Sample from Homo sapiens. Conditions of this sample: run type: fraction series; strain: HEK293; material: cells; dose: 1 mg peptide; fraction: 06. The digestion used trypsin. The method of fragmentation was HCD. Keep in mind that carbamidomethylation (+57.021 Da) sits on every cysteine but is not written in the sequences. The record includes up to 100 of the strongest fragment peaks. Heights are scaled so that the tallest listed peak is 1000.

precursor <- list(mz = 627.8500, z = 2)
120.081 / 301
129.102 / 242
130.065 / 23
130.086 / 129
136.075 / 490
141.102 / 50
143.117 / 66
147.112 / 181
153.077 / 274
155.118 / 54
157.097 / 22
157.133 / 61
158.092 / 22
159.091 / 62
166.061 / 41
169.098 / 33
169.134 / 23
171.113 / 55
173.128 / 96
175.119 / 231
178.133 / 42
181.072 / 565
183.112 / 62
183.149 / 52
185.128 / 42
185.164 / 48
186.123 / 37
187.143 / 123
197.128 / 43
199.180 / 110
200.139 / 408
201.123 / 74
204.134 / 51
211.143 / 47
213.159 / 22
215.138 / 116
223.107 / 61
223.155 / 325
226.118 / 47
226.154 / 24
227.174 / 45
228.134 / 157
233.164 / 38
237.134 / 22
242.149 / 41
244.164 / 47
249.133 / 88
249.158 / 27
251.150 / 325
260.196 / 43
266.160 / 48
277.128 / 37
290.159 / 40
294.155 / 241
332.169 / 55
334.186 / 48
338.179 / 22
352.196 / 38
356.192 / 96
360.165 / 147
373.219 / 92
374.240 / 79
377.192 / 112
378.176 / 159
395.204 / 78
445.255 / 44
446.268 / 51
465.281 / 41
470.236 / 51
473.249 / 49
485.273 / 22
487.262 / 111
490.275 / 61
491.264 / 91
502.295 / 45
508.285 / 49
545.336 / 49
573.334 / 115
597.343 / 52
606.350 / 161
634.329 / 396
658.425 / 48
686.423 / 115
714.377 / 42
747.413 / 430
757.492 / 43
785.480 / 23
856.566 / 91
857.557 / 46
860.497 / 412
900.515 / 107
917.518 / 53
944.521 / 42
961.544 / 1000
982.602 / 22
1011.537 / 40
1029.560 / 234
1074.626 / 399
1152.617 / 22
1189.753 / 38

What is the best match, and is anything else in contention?
(+43.01)-HITLIFNPTR
Assignment confidence: high

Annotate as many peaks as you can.
immonium F at 120.081 | a1 at 153.077 | y1-NH3 at 158.092 | y1 at 175.119 | b1 at 181.072 | IT-CO internal at 187.143 | IT-H2O internal at 197.128 | LI-CO internal at 199.180 | IT internal at 215.138 | LI internal at 227.174 | a2 at 266.160 | b2 at 294.155 | y3-NH3 at 356.192 | y3 at 373.219 | LIF internal at 374.240 | b3-H2O at 377.192 | b3 at 395.204 | y4-NH3 at 470.236 | y4 at 487.262 | b8++ at 490.275 | b4 at 508.285 | y5 at 634.329 | y6 at 747.413 | y7 at 860.497 | y8-NH3 at 944.521 | y8 at 961.544 | y9 at 1074.626

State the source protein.
BOS complex subunit NOMO1 (NOMO1, Q15155), residues 1140 to 1149; the same sequence is also encoded elsewhere (other genes: 2).

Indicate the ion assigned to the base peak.
m/z 961.544 is y8: the last 8 residues (TLIFNPTR), charge 1+.

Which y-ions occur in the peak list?
y1, y3, y4, y5, y6, y7, y8 and y9.